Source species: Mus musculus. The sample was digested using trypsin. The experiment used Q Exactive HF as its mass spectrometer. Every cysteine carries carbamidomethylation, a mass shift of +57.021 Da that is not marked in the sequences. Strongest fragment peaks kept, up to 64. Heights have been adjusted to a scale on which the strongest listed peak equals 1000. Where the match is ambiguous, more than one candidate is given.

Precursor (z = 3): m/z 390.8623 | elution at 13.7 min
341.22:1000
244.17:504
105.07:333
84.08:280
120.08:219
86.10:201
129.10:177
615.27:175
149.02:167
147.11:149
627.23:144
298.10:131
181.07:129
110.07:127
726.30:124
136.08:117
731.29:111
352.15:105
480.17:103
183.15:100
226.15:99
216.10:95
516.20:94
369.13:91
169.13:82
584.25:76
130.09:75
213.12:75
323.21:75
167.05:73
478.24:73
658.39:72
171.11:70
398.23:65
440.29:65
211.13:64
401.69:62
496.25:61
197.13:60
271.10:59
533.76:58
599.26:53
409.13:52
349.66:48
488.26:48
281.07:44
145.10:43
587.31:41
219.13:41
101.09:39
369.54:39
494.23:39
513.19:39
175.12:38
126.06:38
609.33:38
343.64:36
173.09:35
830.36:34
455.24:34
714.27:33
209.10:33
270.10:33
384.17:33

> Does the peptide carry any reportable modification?
No.

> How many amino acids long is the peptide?
The peptide has 10 residues.

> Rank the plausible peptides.
SQCHAFVPPK
Certainty: firm, 99%

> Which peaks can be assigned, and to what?
147.11	y1
244.17	y2
341.22	y3
171.11	y3++
440.29	y4
658.39	y6
398.23	y7++
478.24	y8++
216.10	b2
513.19	b4
731.29	b6
830.36	b7
130.09	y1-NH3
226.15	y2-H2O
323.21	y3-H2O
533.76	y9-NH3++
714.27	b6-NH3
169.13	int. VP-CO
197.13	int. VP
270.10	int. CH-CO
298.10	int. CH
369.13	int. CHA
455.24	int. HAFV
516.20	int. CHAF
110.07	immonium H
120.08	immonium F

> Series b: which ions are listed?
b2, b4, b6 and b7.

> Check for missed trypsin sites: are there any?
Count: 0.